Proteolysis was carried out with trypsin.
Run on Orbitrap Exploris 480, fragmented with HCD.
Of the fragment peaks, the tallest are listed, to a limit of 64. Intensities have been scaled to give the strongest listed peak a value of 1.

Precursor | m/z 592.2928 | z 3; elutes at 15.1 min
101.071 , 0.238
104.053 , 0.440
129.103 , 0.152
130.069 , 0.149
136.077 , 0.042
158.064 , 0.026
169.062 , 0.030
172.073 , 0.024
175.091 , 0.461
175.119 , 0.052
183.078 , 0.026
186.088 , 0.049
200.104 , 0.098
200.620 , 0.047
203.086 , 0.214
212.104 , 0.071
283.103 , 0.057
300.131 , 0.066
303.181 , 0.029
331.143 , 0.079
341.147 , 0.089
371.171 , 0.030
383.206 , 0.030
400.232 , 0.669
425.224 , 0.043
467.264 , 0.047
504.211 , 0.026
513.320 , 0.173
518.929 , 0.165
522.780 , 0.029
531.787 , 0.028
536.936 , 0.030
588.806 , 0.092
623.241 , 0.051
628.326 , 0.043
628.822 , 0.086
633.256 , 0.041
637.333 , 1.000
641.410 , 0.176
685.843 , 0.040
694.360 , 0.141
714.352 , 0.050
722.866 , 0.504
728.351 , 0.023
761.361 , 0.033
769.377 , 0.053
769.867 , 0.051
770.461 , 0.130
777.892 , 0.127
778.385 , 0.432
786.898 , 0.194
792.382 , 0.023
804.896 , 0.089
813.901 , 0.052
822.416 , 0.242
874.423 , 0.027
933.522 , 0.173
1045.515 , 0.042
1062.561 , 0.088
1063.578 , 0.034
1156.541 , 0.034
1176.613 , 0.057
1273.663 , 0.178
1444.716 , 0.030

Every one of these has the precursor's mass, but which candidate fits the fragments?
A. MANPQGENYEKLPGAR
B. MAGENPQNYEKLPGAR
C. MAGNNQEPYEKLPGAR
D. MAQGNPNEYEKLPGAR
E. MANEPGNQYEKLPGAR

Answer D: MAQGNPNEYEKLPGAR. The number of matched b and y ions is 14 for A, 12 for B, 12 for C, 22 for D and 12 for E.

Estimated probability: 99%
Peak assignments: y1 at 175.12; y3 at 303.18; y4 at 400.23; y4++ at 200.62; y5 at 513.32; y6 at 641.41; y7 at 770.46; y8 at 933.52; y8++ at 467.26; y9 at 1062.56; y9++ at 531.79; y10 at 1176.61; y10++ at 588.81; y11 at 1273.66; y11++ at 637.33; y12++ at 694.36; y13 at 1444.72; y13++ at 722.87; y14++ at 786.90; y15++ at 822.42; b2 at 203.09; b3 at 331.14; y4-NH3 at 383.21; y9-H2O++ at 522.78; y11-H2O++ at 628.33; y11-NH3++ at 628.82; y12-NH3++ at 685.84; y13-NH3++ at 714.35; y14-H2O++ at 777.89; y14-NH3++ at 778.39; y15-NH3++ at 813.90; a2 at 175.09; int. GN at 172.07; int. QG at 186.09; int. AQ at 200.10; int. NP at 212.10; int. QGN at 300.13; int. PNE at 341.15; int. AQGN at 371.17; int. PNEY at 504.21; int. PNEYE at 633.26; immonium Q at 101.07; immonium M at 104.05; immonium Y at 136.08